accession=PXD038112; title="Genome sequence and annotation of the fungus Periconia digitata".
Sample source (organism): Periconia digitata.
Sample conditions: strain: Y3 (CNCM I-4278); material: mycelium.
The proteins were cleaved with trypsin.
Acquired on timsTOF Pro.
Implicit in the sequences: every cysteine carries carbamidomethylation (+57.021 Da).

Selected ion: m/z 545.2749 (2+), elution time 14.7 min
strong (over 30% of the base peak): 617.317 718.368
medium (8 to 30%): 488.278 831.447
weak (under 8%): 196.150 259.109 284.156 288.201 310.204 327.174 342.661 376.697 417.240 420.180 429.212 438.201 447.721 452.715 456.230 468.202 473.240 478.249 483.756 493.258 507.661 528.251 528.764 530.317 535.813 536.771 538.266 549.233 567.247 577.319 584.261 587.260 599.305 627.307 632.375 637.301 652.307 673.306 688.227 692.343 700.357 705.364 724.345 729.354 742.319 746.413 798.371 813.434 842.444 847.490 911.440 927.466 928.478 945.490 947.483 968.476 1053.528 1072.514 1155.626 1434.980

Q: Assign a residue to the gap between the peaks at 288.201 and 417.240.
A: The gap amounts to 129.039; the matching residue is glutamate (E) at residue mass 129.043.

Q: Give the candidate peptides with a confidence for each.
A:
1. SGNLTEAELR	99%

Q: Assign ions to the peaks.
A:
288.201,y2
417.240,y3
473.240,b5
488.278,y4
536.771,precursor-NH3++
584.261,b6-H2O
599.305,y5-H2O
617.317,y5
673.306,b7
700.357,y6-H2O
718.368,y6
813.434,y7-H2O
831.447,y7
927.466,y8-H2O
928.478,y8-NH3
945.490,y8

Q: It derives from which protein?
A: EF-hand domain-containing protein (PDIGIT_LOCUS4575, A0A9W4U8K9), residues 151 to 160.

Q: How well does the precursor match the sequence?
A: Since the calculated m/z is 545.2804, the error works out to -10.0 ppm.

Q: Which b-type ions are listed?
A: b5 and b7.